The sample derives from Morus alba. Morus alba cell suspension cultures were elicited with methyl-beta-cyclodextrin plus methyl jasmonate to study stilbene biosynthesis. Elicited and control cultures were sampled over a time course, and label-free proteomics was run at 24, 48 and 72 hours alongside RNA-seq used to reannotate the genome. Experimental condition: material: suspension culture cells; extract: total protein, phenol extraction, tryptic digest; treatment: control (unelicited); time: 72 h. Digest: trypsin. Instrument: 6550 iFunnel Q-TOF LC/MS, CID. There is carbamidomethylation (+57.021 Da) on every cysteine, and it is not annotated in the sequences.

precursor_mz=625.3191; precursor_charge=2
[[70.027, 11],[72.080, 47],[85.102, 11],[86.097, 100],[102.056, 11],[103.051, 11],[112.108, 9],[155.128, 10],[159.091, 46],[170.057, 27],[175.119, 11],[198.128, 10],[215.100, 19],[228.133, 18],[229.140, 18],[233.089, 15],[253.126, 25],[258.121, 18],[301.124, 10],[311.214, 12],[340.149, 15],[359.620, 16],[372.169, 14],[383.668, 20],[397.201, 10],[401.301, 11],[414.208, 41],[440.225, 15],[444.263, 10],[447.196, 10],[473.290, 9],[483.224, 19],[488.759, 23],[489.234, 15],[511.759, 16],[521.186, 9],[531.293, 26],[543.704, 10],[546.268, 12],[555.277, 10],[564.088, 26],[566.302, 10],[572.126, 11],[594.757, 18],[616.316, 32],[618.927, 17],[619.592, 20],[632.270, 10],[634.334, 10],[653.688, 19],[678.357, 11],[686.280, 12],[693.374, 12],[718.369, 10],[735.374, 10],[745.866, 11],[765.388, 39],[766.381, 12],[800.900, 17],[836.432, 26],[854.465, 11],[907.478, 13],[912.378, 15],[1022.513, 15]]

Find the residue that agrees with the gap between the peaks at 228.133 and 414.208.
The gap is 186.075, which matches tryptophan (W), residue mass 186.079.

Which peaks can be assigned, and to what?
y1 +R (175.119); y5 (531.293); y6 +F (678.357); y7 +S (765.388); y8 +A (836.432); y9 +W (1022.513); y9²⁺ (511.759); b2 +LN (228.133); b3 +W (414.208); parent-H2O²⁺ (616.316); internal-NWA (372.169); Imm-L/I (86.097); Imm-E (102.056); Imm-W (159.091)

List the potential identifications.
  LNWASFGIGER - firm